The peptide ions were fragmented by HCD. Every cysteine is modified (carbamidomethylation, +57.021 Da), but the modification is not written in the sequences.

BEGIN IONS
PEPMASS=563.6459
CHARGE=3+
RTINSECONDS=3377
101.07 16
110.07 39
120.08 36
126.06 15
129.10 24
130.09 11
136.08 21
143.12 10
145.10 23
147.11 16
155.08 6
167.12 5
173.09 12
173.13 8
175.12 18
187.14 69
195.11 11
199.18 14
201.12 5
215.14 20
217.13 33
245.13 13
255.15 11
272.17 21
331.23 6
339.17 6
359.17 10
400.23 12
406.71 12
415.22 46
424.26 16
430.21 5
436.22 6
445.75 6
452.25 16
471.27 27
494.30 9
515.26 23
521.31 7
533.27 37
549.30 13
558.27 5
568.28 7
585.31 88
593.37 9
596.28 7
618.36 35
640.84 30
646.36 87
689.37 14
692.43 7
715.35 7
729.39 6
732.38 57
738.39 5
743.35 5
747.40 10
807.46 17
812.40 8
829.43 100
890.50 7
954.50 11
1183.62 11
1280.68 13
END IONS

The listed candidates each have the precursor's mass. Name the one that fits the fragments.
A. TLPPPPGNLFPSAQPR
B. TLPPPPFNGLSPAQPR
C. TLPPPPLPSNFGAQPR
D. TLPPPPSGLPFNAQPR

D; TLPPPPSGLPFNAQPR. Matching b and y ions: 9 for A, 9 for B, 9 for C and 14 for D.

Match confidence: firm
Fragment matches:
Imm-Q: 101.07
Imm-F: 120.08
int. PP-CO: 167.12
y1: 175.12
a2: 187.14
int. PP: 195.11
b2: 215.14
int. PF-CO: 217.13
int. PF: 245.13
y2-NH3: 255.15
y2: 272.17
int. PPSG: 339.17
int. PFN: 359.17
y3: 400.23
y7-NH3++: 406.71
y7++: 415.22
int. PFNA: 430.21
int. PPPSG: 436.22
int. PPSGL: 452.25
y4: 471.27
int. PPPPSG: 533.27
int. PPPSGL: 549.30
int. PFNAQ: 558.27
y5-NH3: 568.28
y5: 585.31
y12++: 640.84
y13++: 689.37
y6-NH3: 715.35
b8-H2O: 729.39
y6: 732.38
b8: 747.40
y7-NH3: 812.40
y7: 829.43
y11: 1183.62
y12: 1280.68